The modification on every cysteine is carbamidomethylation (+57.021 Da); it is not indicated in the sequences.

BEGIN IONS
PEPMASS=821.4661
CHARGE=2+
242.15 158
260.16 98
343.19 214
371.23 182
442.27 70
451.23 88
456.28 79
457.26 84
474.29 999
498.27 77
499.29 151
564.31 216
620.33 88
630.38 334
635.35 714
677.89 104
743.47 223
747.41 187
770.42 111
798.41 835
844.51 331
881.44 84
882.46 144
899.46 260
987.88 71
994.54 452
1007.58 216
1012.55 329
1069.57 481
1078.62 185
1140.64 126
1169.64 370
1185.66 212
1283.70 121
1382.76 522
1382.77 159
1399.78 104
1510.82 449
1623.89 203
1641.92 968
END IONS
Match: EHALLAYTLGVK[hydroxyisobutyryl]QL
Posterior probability: 0.90
Modified residues: hydroxyisobutyrylation on K12
Elemental formula: C76H124N18O22
Precursor error: +2.4 ppm
Intensity explained: 79%
Specificity: one end was not made by the enzyme
Assigned peaks: y2 (260.16), y3 (474.29), y5 (630.38), y6 (743.47), y7 (844.51), y8 (1007.58), y9 (1078.62), b4 (451.23), b5 (564.31), b6 (635.35), b7 (798.41), b8 (899.46), b9 (1012.55), b10 (1069.57), b12 (1382.77), b13 (1510.82), y2-H2O (242.15), y3-H2O (456.28), y3-NH3 (457.26), b9-H2O (994.54), b13-NH3++ (747.41), a7 (770.42), precursor (1641.92), internal K[hydroxyisobutyryl]Q (343.19), internal GVK[hydroxyisobutyryl] (371.23), internal VK[hydroxyisobutyryl]Q (442.27), internal GVK[hydroxyisobutyryl]Q (499.29)

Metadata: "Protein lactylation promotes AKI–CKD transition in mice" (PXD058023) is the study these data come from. Sample: Mus musculus. The digesting enzyme was trypsin. Source instrument: timsTOF Pro. These are deconvoluted peaks, so an ion of higher charge, the precursor included, can appear at its 1+ m/z.